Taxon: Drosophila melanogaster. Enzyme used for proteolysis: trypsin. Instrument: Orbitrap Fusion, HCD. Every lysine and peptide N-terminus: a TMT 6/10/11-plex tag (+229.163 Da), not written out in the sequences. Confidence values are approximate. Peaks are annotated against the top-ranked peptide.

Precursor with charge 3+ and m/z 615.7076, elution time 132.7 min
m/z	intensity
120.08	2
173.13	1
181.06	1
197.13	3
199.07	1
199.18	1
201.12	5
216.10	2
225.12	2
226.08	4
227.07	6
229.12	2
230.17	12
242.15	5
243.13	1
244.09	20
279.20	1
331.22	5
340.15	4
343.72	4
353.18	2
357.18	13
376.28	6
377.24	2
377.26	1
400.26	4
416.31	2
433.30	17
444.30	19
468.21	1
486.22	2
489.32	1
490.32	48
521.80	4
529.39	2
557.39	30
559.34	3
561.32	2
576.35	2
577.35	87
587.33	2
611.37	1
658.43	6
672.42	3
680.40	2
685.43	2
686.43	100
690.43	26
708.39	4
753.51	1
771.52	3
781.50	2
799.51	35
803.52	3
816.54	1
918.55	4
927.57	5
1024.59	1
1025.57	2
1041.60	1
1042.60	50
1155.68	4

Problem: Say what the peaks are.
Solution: y1+ at 376.28, y2+ at 433.30, y3+ at 490.32, y4+ at 577.35, y5+ at 690.43, y6+ at 803.52, y7+ at 918.55, b1+ at 331.22, b2+ at 444.30, b3+ at 557.39, b4+ at 686.43, b5+ at 799.51, b6+ at 927.57, b7+ at 1042.60, b8+ at 1155.68, y4-H2O+ at 559.34, y5-H2O+ at 672.42, b5-H2O+ at 781.50, b7-H2O+ at 1024.59, b7-NH3+ at 1025.57, a2+ at 416.31, a3+ at 529.39, a4+ at 658.43, a5+ at 771.52, internal-LS-CO at 173.13, internal-LS at 201.12, internal-QD-CO at 216.10, internal-IE-H2O at 225.12, internal-DL at 229.12, internal-IQ at 242.15, internal-IE at 243.13, internal-QD at 244.09, internal-IQD at 357.18, internal-EIQD at 486.22, whole tag at 230.17

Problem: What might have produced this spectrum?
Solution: TIIEIQDLLSGGK 99%

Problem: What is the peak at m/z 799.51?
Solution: m/z 799.51 is identified as b5+, representing the first 5 residues (TIIEI), charge 1+.

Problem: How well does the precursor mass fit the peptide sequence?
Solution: The calculated m/z is 615.7081, so the error is -0.8 ppm.

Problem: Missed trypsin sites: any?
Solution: None were missed.